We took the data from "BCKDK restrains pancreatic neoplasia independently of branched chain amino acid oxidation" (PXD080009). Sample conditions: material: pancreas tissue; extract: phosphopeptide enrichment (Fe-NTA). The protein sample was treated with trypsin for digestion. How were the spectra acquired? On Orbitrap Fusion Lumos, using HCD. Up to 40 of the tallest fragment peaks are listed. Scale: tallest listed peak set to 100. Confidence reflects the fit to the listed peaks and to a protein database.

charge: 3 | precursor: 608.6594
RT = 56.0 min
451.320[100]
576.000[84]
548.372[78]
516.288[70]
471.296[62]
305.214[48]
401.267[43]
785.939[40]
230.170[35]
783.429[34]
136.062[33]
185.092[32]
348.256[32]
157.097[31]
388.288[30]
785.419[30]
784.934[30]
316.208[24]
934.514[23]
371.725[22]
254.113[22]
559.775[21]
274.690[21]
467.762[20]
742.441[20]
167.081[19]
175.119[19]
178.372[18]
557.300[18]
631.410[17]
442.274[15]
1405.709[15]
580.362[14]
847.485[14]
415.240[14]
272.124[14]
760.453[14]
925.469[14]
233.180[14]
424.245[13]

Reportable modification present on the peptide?
Yes, it is modified: a TMTpro tag on the N-terminus, phosphorylation on S6 and a TMTpro tag on K10.

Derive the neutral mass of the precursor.
1822.956 Da, the result of (m/z minus 1.00728) times 3.

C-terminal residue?
Lysine (K).

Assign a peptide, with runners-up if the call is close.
{"[TMTpro]-HDLDAS[Phospho]PPRK[TMTpro]": "high, 95%"}

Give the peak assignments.
tag ion = 305.214 | y4++ = 401.267 | b1+ = 442.274 | y1+ = 451.320 | y6-H3PO4++ = 471.296 | b2+ = 557.300 | precursor-H3PO4+++ = 576.000 | b6-H3PO4+ = 925.469

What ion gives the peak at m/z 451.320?
Identity of m/z 451.320: y1+ - the last residue (K), charge 1+.

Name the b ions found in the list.
b1 and b2.

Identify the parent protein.
BUD13 homolog (Bud13, Q8R149), residues 233 to 242.